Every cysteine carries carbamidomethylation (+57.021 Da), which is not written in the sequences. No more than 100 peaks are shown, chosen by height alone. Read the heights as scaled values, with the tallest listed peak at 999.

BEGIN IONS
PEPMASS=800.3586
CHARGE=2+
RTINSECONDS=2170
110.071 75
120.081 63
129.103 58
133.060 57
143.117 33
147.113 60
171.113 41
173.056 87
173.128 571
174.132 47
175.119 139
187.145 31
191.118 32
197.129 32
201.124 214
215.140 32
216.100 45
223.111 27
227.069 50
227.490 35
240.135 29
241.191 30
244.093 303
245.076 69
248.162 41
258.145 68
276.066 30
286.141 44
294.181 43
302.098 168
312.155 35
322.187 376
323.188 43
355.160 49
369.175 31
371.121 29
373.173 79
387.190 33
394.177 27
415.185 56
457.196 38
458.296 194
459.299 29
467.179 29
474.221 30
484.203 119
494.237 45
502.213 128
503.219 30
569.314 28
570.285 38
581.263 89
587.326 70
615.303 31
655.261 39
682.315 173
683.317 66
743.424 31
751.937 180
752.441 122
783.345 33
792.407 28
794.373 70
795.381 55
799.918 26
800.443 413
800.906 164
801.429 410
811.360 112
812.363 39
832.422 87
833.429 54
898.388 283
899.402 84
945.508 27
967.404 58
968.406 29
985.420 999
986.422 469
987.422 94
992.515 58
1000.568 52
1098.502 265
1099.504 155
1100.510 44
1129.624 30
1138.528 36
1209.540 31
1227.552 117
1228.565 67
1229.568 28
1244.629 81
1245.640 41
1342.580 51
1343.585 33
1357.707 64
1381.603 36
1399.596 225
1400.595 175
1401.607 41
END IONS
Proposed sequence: SLGDEISSETSGDFR 0.99
Calculated monoisotopic mass: 1598.7060 Da; Observed mass: 1598.703 Da; Stretches of unproven order: S1-L2, G12-D13
Fragment assignments: Imm-F 120.08; int. LG-CO 143.12; int. LG 171.11; int. GD 173.06; a2 173.13; a2+i 174.13; y1 175.12; b2 201.12; int. DE-H2O 227.07; b3-H2O 240.14; int. DE 245.08; b3 258.15; int. LGD 286.14; int. GDE 302.10; y2 322.19; y2+i 323.19; b4-H2O 355.16; b4 373.17; int. LGDE 415.19; a5 474.22; b5-H2O 484.20; y4 494.24; b5 502.21; b5+i 503.22; y5 581.26; b6 615.30; y6 682.32; y6+i 683.32; y7 811.36; y7+i 812.36; y8 898.39; y9-H2O 967.40; y9-H2O+i 968.41; y9 985.42; y9+i 986.42; y9+2i 987.42; y10 1098.50; y10+i 1099.50; y10+2i 1100.51; y11-H2O 1209.54; y11 1227.55; y11+i 1228.57; y11+2i 1229.57; y12 1342.58; y12+i 1343.59; y13-H2O 1381.60; y13 1399.60; y13+i 1400.60; y13+2i 1401.61

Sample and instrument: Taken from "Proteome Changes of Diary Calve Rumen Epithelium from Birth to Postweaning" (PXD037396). The sample originates from Bos taurus. Conditions of this sample: strain: Holstein; material: rumen epithelium. The proteins had been digested by trypsin. The instrument was Q Exactive HF, and the fragmentation method was HCD.